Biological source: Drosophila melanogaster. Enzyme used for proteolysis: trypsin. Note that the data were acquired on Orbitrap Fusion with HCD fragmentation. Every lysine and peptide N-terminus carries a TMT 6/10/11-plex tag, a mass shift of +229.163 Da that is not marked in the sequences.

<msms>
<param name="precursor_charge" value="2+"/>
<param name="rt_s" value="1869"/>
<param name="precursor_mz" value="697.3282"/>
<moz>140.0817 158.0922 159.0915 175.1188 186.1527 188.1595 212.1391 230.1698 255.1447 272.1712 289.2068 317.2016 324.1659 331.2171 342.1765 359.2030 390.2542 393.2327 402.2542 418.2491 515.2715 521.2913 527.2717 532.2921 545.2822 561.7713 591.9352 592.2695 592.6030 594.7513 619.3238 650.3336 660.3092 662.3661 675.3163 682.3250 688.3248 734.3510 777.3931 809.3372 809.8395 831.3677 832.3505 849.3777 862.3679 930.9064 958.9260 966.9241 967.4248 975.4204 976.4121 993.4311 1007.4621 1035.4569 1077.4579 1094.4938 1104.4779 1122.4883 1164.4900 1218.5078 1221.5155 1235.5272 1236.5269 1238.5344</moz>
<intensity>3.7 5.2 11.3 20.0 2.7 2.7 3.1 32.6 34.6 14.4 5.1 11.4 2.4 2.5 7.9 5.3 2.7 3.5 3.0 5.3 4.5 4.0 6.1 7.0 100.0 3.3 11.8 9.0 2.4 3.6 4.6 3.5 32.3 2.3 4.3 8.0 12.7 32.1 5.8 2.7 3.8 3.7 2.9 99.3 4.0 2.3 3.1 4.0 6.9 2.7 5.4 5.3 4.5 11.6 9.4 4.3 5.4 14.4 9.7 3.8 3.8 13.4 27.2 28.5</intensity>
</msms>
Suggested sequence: STNSDDWSPR (confidence 99%)
PTMs: only the fixed ones; Elemental formula: C55[13C]4H89N16[15N]O22; Precursor mass error: -3.9 ppm; Explained intensity: 72%; Backbone bonds with an ion: 9 of 9; Neutral mass: 1392.642 Da
Ion assignments: 158.09 = y1-NH3; 159.09 = immonium W; 175.12 = y1; 230.17 = intact tag; 255.14 = y2-NH3; 272.17 = y2; 289.21 = a1; 317.20 = b1; 342.18 = y3-NH3; 359.20 = y3; 390.25 = a2; 418.25 = b2; 527.27 = y4-H2O; 532.29 = b3; 545.28 = y4; 619.32 = b4; 660.31 = y5; 688.32 = p-H2O 2+; 734.35 = b5; 831.37 = b6-H2O; 832.35 = b6-NH3; 849.38 = b6; 862.37 = y7; 976.41 = y8; 1007.46 = a7; 1035.46 = b7; 1077.46 = y9; 1094.49 = a8; 1104.48 = b8-H2O; 1122.49 = b8